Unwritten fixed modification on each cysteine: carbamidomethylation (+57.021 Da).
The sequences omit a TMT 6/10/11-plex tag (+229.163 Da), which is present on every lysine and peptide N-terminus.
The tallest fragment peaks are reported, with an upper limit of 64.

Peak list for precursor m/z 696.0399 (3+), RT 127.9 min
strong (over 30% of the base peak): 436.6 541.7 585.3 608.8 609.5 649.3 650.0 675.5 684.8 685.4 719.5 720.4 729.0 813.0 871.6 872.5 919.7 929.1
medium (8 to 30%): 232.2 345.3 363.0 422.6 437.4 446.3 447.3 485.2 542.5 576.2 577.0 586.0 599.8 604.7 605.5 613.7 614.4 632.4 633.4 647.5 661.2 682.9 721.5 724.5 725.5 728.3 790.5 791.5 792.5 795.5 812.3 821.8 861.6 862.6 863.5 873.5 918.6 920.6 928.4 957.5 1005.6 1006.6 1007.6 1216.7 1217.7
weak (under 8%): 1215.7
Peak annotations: 608.8 -> y_12^2, 871.6 -> b_7 or b_16^2, 649.3 -> b_12^2, 585.3 -> b_10^2, 719.5 -> y_6, 675.5 -> b_13-18^2, 684.8 -> b_13^2, 436.6 -> b_7^2, 541.7 -> b_9^2, 363.0 -> b_6^2, 728.3 -> b_14^2, 446.3 -> y_4, 918.6 -> y_9, 485.2 -> b_8^2, 790.5 -> y_7, 632.4 -> y_5, 614.4 -> y_5-18, 613.7 -> b_11^2, 724.5 -> b_6, 862.6 -> b_16-18^2, 1005.6 -> y_10, 928.4 -> b_17^2, 861.6 -> y_8, 232.2 -> y_2, 345.3 -> y_3, 1215.7 -> y_12
Sequences that fit: {"HASAAGFPLSGAASWTLGR": "99%"}
Modifications: only the fixed ones; Formula: C91[13C]4H145N26[15N]O26; Monoisotopic mass: 2085.0959 Da; Error: +1.0 ppm; Bond coverage: 12 of 18; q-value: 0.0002; Species: Homo sapiens; Residues whose order the peaks leave open: H1-G6, G18-R19

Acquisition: Organism(s): Homo sapiens. Experimental condition: run type: fraction series; strain: Jurkat; material: cells; health: T-cell acute lymphoblastic leukemia cell line; time: 4 hours; tmt channels: vehicle (DMSO) x3, ALV1 1 µM, ALV2 1 µM; fraction: 9. The peptides result from digestion with trypsin. Acquisition details: instrument Orbitrap Fusion Lumos, fragmentation CID. Fragment m/z values are accurate only to about 0.5.